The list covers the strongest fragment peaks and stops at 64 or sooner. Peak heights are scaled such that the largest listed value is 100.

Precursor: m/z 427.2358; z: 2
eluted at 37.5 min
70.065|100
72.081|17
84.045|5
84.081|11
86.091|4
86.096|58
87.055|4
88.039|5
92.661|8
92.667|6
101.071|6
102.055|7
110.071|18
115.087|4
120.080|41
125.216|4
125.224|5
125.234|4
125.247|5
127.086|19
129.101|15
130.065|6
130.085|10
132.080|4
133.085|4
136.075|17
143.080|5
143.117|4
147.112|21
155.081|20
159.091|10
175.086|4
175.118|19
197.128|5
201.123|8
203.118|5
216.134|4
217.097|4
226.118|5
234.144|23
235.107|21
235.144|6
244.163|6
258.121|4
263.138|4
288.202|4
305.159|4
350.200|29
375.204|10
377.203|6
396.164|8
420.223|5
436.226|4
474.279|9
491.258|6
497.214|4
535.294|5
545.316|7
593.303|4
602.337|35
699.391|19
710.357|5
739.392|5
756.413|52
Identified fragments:
70.065,P immonium
86.096,L/I immonium
127.086,a2
155.081,b2
159.091,W immonium
175.118,y1
226.118,PGA internal
258.121,AW internal
288.202,y2
350.200,y6++
474.279,y3
545.316,y4
602.337,y5
699.391,y6
739.392,y7-NH3
756.413,y7
Candidates, best first:
- PGPGAWLR	secure, 99%
Modified residues: none
Elemental formula: C40H60N12O9
Calculated mass: 852.4606 Da
Precursor error: -4.2 ppm
Matched intensity: 50%
Backbone bonds with an ion: 7 of 7
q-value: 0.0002
Protein: GDH/6PGL endoplasmic bifunctional protein (H6PD, O95479)
Protein positions: 162-169
Measured neutral mass: 852.457 Da
Residues the ladder does not order: none

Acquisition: The sample was taken from Homo sapiens. Salivary proteins methanol/chloroform precipitated, FASP trypsin digestion, C18 desalting; nanoLC C18 (60 min 6-40% acetonitrile gradient) on Q Exactive Orbitrap, top-10 data-dependent acquisition, positive mode. Conditions of this sample: material: saliva. Cleavage enzyme: trypsin. The spectra come from Q Exactive, and fragmentation was by HCD.